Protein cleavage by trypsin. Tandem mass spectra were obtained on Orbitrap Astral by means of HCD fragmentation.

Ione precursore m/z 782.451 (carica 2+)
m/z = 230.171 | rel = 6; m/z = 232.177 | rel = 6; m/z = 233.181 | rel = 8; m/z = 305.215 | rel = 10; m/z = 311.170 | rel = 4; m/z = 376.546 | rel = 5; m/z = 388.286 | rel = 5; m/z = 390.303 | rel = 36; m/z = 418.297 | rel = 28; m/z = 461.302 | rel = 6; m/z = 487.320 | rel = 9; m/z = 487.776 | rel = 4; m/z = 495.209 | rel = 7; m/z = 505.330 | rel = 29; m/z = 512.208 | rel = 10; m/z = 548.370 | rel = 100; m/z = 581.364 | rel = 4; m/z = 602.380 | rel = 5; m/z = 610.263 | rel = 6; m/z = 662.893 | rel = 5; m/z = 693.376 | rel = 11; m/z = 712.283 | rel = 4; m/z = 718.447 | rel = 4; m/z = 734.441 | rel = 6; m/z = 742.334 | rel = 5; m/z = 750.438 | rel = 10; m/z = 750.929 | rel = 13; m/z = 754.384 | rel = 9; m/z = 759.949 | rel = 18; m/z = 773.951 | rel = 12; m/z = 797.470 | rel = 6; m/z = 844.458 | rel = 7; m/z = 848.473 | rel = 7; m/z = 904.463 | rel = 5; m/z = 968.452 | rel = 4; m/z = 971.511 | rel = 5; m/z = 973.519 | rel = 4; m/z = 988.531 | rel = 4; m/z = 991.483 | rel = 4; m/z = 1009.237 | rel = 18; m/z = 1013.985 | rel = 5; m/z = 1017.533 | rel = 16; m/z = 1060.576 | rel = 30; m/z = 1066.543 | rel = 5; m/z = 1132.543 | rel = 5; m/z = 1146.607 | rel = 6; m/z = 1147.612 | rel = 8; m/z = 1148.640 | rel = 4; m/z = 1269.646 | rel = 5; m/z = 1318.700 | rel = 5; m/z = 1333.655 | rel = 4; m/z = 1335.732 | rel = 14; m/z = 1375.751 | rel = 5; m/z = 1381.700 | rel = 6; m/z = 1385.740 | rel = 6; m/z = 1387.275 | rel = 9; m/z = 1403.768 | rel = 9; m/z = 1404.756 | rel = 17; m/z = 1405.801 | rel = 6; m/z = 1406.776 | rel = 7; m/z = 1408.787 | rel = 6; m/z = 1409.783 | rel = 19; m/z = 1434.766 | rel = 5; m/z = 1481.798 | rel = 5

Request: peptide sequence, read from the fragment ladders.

The 2+ precursor ion, m/z 782.451, has neutral mass 1562.887 Da.

y series, read from the C-terminus, beginning at water plus a proton (19.018):
y2 548.370: +529.352 = a gap that may be K(+304.21) + P (this step gives no order)
y(n) 734.441: +186.071 = a gap that may be W, or A + D, or E + G (this step gives no order)
y(n) 848.473: +114.032 = tentatively N, or G + G
y(n) 1146.607: +298.134 = a gap, left open
From the last y ion to the intact peptide (MH+): 417.29 = L/I with the terminal +304.21

Starting from a proton (1.007), the b series reads from the N-terminus:
b1 418.297: +417.290 = L/I with the terminal +304.21
b2 505.330: +87.033 = S
b3 602.380: +97.050 = P

Across the two ladders, b 602.380 to the complement of y 848.473: 114.05 = N

Together the steps give (tmtpro)-LSPN[gap 114.032][gap 186.071][gap 529.352], with each open stretch written as its mass. Read L as L or I.

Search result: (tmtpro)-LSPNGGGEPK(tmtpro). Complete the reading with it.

The gap of 114.032 is GG, calculated 114.043.
The gap of 186.071 is GE, calculated 186.064.
The gap of 529.352 is PK(tmtpro), calculated 529.355.
Calculated mass 1562.891 Da; observed 1562.887 Da.

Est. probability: 99%
Identified fragments:
305.215 → intact tag
390.303 → a1
418.297 → b1
487.320 → b2-H2O
505.330 → b2
512.208 → PNGGGE internal
548.370 → y2
602.380 → b3
734.441 → y4
773.951 → parent-NH3²⁺
848.473 → y6
1146.607 → y9
1147.612 → y9 isotope